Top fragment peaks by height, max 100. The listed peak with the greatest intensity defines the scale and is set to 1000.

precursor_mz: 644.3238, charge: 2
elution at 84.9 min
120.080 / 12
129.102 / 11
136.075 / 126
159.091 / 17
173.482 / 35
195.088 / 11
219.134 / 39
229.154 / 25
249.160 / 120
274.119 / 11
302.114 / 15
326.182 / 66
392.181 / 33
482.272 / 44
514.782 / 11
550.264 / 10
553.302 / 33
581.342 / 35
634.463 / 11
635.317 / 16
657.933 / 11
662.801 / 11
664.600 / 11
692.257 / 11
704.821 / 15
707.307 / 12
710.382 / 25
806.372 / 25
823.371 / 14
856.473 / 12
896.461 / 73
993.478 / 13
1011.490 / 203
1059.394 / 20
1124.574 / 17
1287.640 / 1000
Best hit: YLDWEVGVHGI, almost certain
Chemical formula: C61H86N14O17
Theoretical neutral mass: 1286.6295 Da
Mass error: +2.7 ppm
Matched intensity: 85%
Cleavages seen: 8 of 10
Neutral mass: 1286.633 Da
Assignments:
1287.640 precursor
1011.490 y9
136.075 Y immonium
249.160 a2
896.461 y8
326.182 y3
482.272 y5
581.342 y6
392.181 b3
806.372 b6
710.382 y7
159.091 W immonium
1124.574 y10
635.317 precursor-H2O^2
993.478 y9-H2O
707.307 b5
550.264 b9^2

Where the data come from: Organism of origin: Homo sapiens. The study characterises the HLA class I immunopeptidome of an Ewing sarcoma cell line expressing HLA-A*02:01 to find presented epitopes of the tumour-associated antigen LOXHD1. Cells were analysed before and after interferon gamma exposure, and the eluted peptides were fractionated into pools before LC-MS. There was no protease digestion in this experiment. Instrument | Orbitrap Fusion.